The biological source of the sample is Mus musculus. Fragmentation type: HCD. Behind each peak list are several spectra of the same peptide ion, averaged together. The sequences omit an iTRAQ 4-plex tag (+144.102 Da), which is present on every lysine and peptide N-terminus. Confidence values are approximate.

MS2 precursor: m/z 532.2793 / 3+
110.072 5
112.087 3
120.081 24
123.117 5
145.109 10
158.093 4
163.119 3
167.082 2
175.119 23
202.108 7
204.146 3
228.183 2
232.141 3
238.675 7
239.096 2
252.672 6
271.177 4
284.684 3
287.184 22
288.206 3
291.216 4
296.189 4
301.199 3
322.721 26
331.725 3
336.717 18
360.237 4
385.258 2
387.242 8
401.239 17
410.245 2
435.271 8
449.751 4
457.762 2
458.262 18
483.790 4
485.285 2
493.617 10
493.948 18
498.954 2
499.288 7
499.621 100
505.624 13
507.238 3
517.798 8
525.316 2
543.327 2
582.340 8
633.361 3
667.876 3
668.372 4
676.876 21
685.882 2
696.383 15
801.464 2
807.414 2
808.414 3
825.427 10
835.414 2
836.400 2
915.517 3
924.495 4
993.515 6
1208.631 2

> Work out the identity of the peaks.
175.119 -> y1; 288.206 -> y2; 435.271 -> y3; 582.340 -> y4; 696.383 -> y5; 825.427 -> y6; 924.495 -> y7; 232.141 -> b1; 252.672 -> b2++; 158.093 -> y1-NH3; 271.177 -> y2-NH3; 807.414 -> y6-H2O; 993.515 -> y8-H3PO4; 633.361 -> y9-H3PO4++; 287.184 -> b3-H3PO4++; 336.717 -> b4-H3PO4++; 801.464 -> b5-H3PO4; 401.239 -> b5-H3PO4++; 915.517 -> b6-H3PO4; 458.262 -> b6-H3PO4++; 204.146 -> a1; 499.621 -> precursor-H3PO4+++; 112.087 -> imm R-NH3; 120.081 -> imm F; 145.109 -> cleaved tag

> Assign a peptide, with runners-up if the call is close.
{"SKS[+79.9663]VENFFLR": 0.99}